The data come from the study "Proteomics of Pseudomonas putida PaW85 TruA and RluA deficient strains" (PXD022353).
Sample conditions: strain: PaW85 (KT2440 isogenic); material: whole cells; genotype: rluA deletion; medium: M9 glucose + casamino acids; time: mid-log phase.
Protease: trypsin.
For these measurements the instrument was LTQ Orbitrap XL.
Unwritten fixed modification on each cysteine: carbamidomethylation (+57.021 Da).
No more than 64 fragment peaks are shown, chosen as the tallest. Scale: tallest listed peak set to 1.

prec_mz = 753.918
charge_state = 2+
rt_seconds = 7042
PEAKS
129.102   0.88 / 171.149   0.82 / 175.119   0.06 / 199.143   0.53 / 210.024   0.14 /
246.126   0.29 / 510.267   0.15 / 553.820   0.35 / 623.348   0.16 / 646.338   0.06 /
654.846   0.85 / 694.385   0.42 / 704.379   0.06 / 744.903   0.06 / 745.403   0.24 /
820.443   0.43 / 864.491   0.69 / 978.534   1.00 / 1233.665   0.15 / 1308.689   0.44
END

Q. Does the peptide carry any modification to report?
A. Negative.

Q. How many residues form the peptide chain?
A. 14 residues.

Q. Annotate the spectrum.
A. 175.119 (y1 +R) | 510.267 (y4 +TFS) | 623.348 (y5 +L) | 694.385 (y6 +A) | 864.491 (y8 +GL) | 978.534 (y9 +N) | 553.820 (y10^2 +K) | 1308.689 (y12 +SD) | 654.846 (y12^2) | 704.379 (y13^2 +V) | 199.143 (b2 +VV) | 646.338 (y12-NH3^2) | 171.149 (a2) | 744.903 (prec-H2O^2) | 745.403 (prec-NH3^2)

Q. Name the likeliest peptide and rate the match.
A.
1. VVSDKNGLALTFSR - 99%

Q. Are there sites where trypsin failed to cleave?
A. 1, on the C-terminal side of K5.